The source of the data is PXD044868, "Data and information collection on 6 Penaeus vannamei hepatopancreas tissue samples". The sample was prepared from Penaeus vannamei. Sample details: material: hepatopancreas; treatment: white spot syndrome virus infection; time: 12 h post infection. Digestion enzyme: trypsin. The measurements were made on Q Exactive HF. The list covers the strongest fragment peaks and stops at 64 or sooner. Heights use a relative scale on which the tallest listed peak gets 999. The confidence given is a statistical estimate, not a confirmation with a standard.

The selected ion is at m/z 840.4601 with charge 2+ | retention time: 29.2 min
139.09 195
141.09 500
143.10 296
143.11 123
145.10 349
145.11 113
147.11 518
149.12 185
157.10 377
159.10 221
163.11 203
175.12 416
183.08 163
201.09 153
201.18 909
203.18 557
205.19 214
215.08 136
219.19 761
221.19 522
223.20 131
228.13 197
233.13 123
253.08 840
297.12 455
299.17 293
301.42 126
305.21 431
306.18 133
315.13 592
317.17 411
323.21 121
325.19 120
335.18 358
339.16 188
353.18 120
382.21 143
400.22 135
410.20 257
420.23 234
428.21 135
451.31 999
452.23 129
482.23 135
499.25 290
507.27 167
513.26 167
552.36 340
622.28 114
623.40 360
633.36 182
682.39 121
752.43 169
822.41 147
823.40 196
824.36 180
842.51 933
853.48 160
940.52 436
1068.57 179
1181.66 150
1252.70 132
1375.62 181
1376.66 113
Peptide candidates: {"EANLALQSTEATK(itraq8)": "99%"}
Mods: an iTRAQ 8-plex tag on K13 | Cleavages seen: 11 of 12 | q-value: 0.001 | From protein: RNA-editing deaminase 1 (C7M84_015249, A0A423SR77) | Location: 319-331 | Species: Penaeus vannamei | Residues whose order the peaks leave open: E1-A2
Peak annotations: b2-H2O at 183.08, b2 at 201.09, b3-H2O at 297.12, internal ANL at 299.17, b3 at 315.13, a4 at 400.22, b4-H2O at 410.20, b4 at 428.21, y1 at 451.31, b5-NH3 at 482.23, b5 at 499.25, y2 at 552.36, y3 at 623.40, y4 at 752.43, y5 at 853.48, y6 at 940.52, y7 at 1068.57, y8 at 1181.66, y9 at 1252.70